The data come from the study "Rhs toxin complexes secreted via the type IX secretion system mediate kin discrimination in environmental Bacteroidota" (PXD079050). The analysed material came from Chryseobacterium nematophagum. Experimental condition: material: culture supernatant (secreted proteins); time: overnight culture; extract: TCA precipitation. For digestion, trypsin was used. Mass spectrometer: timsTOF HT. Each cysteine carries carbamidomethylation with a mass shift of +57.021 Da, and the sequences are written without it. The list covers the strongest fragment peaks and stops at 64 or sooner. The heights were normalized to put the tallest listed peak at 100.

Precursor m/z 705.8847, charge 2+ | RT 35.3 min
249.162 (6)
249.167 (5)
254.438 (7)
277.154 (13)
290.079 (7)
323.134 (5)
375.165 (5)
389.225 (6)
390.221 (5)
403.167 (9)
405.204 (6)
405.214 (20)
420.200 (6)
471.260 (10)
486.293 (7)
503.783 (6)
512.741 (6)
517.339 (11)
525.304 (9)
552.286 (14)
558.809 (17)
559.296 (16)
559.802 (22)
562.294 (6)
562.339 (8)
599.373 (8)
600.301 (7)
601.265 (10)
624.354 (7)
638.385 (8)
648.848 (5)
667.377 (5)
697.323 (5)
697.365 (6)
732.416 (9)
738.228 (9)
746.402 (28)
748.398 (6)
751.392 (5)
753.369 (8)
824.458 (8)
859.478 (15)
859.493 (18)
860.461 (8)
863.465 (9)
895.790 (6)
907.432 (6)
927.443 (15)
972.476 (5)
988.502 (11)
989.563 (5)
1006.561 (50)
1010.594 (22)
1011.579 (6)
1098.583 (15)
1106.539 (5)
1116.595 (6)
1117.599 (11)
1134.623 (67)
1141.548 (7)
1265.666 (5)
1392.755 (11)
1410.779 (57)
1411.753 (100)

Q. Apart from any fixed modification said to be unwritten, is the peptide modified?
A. No reportable modification.

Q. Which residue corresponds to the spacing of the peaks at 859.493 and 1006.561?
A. A difference of 147.068 is observed; it matches phenylalanine (F), residue mass 147.068.

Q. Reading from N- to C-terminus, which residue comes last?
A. K, that is, lysine.

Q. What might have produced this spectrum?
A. YIQFINDKIEK, 99%

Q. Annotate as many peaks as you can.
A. 517.339 [y_4]; 746.402 [y_6]; 859.493 [y_7]; 1006.561 [y_8]; 503.783 [y_8^2]; 1134.623 [y_9]; 624.354 [y_10^2]; 277.154 [b_2]; 405.214 [b_3]; 552.286 [b_4]; 1116.595 [y_9-H2O]; 558.809 [y_9-H2O^2]; 1117.599 [b_9-H2O]; 559.296 [b_9-H2O^2]; 559.802 [b_9-NH3^2]; 249.162 [a_2]; 697.365 [p-NH3^2]; 471.260 [int. INDK]

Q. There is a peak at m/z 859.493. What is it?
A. At m/z 859.493: y_7, corresponding to the last 7 residues (INDKIEK), charge 1+.

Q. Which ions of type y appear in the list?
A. y4, y6, y7, y8, y9 and y10.

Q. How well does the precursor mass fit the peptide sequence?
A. The m/z should be 705.8850 in theory, so the error is -0.4 ppm.